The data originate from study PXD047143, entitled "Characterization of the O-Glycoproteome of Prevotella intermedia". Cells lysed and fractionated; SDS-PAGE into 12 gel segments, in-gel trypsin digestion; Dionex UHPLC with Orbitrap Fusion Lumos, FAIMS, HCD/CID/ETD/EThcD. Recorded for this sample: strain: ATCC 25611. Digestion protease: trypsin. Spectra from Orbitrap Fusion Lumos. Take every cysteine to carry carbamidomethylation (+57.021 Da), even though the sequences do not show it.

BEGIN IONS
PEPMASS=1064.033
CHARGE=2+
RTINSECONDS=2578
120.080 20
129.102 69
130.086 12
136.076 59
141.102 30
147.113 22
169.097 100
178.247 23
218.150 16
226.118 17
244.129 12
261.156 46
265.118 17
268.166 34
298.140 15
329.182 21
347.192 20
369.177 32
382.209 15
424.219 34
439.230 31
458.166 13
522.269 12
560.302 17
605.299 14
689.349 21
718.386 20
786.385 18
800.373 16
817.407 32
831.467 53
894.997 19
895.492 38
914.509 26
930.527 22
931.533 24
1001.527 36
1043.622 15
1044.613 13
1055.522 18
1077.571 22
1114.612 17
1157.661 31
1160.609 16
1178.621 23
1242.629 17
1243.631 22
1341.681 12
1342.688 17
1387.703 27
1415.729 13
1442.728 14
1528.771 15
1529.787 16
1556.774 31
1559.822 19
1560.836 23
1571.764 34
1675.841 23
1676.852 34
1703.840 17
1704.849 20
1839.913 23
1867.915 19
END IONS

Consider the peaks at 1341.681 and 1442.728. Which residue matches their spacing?
The gap is 101.047, which matches threonine (T), residue mass 101.048.

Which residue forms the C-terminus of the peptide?
Lysine, written K.

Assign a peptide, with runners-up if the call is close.
EYGVRPLVYTYTNFYNK (prob. 0.98)

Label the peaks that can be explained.
147.11  y1 +K
261.16  y2 +N
424.22  y3 +Y
605.30  b5
914.51  b8 +PLV
1077.57  b9 +Y
1178.62  b10 +T
1341.68  b11 +Y
1442.73  b12 +T
1556.77  b13 +N
1703.84  b14 +F
129.10  y1-H2O
130.09  y1-NH3
244.13  y2-NH3
1160.61  b10-H2O
265.12  a2
1528.77  a13
1675.84  a14
1055.52  prec-NH3 2+
120.08  immonium F
136.08  immonium Y
1342.69  b11 M+1
1529.79  a13 M+1
1676.85  a14 M+1
1704.85  b14 M+1

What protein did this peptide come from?
Glycosyl hydrolase family 25 (CTM46_07125, A0A1P8JKR8), residues 152 to 168 (other genes whose proteins hold it: 4).

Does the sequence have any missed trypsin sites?
Missed cleavages: none.